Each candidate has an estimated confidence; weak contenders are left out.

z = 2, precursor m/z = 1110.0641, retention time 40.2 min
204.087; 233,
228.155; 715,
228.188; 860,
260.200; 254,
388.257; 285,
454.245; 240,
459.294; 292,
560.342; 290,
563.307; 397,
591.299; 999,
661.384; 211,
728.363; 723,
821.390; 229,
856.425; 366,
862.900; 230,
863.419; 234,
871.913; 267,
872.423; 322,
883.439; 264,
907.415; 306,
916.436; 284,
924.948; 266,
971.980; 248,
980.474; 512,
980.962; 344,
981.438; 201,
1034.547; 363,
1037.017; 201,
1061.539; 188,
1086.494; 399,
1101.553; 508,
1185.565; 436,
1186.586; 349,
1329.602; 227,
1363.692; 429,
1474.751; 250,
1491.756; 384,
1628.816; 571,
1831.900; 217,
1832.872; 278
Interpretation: PGLWHHQTEVSGTQTTAQLK (very high)
PTMs: none | Precursor mass error: +0.3 ppm | Explained intensity: 69% | Protein match: Neuronal cell adhesion molecule (NRCAM, Q92823) | Precursor neutral mass: 2218.114 Da
Peak labels: y(2) = 260.200, y(3) = 388.257, b(4) = 454.245, y(4) = 459.294, y(5) = 560.342, a(5) = 563.307, b(5) = 591.299, y(6) = 661.384, b(6) = 728.363, b(15)-H2O^2 = 821.390, b(7) = 856.425, b(16)-H2O^2 = 871.913, b(16)-NH3^2 = 872.423, y(16)^2 = 883.439, b(17)^2 = 916.436, b(18)^2 = 980.474, y(10) = 1034.547, b(19)^2 = 1037.017, y(19)^2 = 1061.539, b(9) = 1086.494, parent-NH3^2 = 1101.553, b(10) = 1185.565, y(13) = 1363.692, y(14)-NH3 = 1474.751, y(14) = 1491.756, y(15) = 1628.816, b(17) = 1831.900

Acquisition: In terms of species, the sample is from Homo sapiens. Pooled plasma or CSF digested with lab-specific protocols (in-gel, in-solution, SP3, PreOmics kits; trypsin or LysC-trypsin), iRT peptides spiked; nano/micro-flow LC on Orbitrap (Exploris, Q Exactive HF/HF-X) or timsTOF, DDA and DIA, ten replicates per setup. Peptides were produced with trypsin as the protease. Fragmentation used: HCD.